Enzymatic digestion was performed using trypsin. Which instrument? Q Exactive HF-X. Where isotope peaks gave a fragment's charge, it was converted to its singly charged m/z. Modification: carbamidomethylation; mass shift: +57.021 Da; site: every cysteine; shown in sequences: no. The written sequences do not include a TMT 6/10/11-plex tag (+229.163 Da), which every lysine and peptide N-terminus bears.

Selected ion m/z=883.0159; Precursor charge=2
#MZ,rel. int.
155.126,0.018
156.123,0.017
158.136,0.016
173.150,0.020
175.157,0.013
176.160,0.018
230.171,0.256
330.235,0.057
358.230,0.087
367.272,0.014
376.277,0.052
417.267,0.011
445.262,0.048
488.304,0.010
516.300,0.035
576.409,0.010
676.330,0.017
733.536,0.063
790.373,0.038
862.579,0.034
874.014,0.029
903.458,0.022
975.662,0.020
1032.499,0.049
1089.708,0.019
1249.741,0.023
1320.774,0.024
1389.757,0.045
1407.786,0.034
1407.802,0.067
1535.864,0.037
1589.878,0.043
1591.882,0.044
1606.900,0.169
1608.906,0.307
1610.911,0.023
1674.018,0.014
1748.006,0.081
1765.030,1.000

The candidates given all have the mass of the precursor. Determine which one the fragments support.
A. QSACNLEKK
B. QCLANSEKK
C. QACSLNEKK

Answer: A

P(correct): 0.99
Matched peaks: 1765.030 = p; 230.171 = whole tag; 358.230 = b1; 1407.802 = y8; 733.536 = y2; 330.235 = a1; 376.277 = y1; 1032.499 = b7; 445.262 = b2; 1389.757 = b8; 790.373 = b5; 516.300 = b3; 862.579 = y3; 874.014 = p-H2O++; 1320.774 = y7; 1249.741 = y6; 903.458 = b6; 975.662 = y4; 1089.708 = y5; 676.330 = b4; 417.267 = a2; 488.304 = a3